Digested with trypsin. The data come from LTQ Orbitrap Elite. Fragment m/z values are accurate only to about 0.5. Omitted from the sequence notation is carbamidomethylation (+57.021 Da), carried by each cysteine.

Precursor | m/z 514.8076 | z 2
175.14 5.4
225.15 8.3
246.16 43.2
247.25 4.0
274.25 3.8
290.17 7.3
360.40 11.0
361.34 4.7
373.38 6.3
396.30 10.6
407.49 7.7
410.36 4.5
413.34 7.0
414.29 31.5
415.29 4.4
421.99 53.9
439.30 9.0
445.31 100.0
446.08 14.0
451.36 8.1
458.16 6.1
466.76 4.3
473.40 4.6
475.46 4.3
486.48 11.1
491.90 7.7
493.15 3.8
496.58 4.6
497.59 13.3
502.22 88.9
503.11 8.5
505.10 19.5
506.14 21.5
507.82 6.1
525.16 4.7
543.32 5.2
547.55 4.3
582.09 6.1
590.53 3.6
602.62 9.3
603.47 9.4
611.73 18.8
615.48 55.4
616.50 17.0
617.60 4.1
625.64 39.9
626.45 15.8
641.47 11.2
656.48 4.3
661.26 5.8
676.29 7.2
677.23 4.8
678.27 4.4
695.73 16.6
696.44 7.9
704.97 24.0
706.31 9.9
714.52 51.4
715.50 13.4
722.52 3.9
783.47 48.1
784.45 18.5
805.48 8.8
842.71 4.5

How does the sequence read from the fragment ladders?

Precursor record: m/z 514.8076 | charge 2+ | neutral mass 1027.601 Da.

y-ion ladder, read starting at the C-terminus, from H2O plus a proton (19.018):
y1 175.14: +156.12 = R
y2 274.25: +99.11 = V
y3 373.38: +99.13 = V
y4 486.48: +113.10 = L/I
y5 615.48: +129.00 = E
y6 714.52: +99.04 = V
y7 842.71: +128.19 = K/Q
Subtracting the last y ion from MH+: 185.90 = a gap that may be W, or A + D, or E + G, or S + V (this step gives no order)

Starting from a proton (1.007), the b series reads from the N-terminus:
b ion 414.29: +413.28 = a gap of unknown composition
b ion 543.32: +129.03 = E
b ion 656.48: +113.16 = L/I
From the end of the b ladder to the whole peptide (MH+, less water): 354.12 = a gap of unknown composition

These singly charged ions give only part of the sequence: {185.90}(K/Q)VELVVR. Leu and Ile weigh the same, so both are written L.

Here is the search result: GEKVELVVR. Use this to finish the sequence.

185.90 = GE (calculated 186.064)
The whole peptide comes to 1027.603 Da, against 1027.601 measured.

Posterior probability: 99%
Peak annotations: {"175.14": "y1 +R", "274.25": "y2 +V", "373.38": "y3 +V", "486.48": "y4 +L", "615.48": "y5 +E", "714.52": "y6 +V", "842.71": "y7 +K", "421.99": "y7(2+)", "414.29": "b4", "543.32": "b5 +E", "656.48": "b6 +L", "696.44": "y6-H2O", "396.30": "b4-H2O", "506.14": "precursor-H2O(2+)", "415.29": "b4+i", "616.50": "y5+i", "715.50": "y6+i"}